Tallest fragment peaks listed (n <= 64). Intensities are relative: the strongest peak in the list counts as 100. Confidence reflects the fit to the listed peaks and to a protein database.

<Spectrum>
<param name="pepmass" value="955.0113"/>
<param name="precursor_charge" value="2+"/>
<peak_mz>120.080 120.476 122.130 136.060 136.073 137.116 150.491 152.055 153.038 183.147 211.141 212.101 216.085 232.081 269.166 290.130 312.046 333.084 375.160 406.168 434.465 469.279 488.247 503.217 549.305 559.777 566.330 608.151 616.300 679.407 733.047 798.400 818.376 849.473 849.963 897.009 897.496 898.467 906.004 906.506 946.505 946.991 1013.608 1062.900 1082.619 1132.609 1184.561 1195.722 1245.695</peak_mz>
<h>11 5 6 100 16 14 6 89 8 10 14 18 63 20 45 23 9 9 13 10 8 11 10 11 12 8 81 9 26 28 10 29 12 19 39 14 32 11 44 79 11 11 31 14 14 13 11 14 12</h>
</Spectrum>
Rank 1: IPNYQLS[Phospho]PTK[Label:13C(6)15N(2)]LPSINK[Label:13C(6)15N(2)]
Probability: 98%
Runners-up: none found
Modified residues: phosphorylation on S7, a heavy SILAC label on K10 and a heavy SILAC label on K16 | Molecular formula: C71[13C]12H138N17[15N]4O27P | Theoretical neutral mass: 1908.0093 Da | Precursor mass error: -0.6 ppm | Backbone bonds with an ion: 9 of 15 | Protein match: Nibrin (NBN, O60934) | Organism: Homo sapiens | Neutral mass: 1908.008 Da | Order not shown by the fragments: N3-Y4, L6-S7, P8-K10, S13-I14, N15-K16
Interpreted peaks: y5 (566.330), prec-H3PO4²⁺ isotope (906.506), y2 (269.166), prec-H3PO4²⁺ (906.004), y15-H3PO4²⁺ isotope (849.963), y9 (1013.608), b7-H3PO4 (798.400), y6 (679.407), b5 (616.300), y15-H3PO4²⁺ (849.473), internal PN (212.101), imm(Y) (136.073), y10-H3PO4 (1082.619), b2 (211.141), y1-H2O (137.116), y11-H3PO4 (1195.722), internal PNY (375.160), b10-H3PO4 (1132.609), b11-H3PO4 (1245.695), y5-NH3 (549.305), y15²⁺ (898.467), y4 (469.279), internal PNYQ (503.217), prec-NH3²⁺ (946.505), prec-NH3²⁺ isotope (946.991), internal NYQ (406.168), a2 (183.147), b4 (488.247)

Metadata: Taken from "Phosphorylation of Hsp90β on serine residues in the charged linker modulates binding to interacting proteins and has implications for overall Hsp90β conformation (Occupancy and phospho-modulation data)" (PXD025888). The sample analysed here came from Homo sapiens. Spectrometer: Orbitrap Fusion.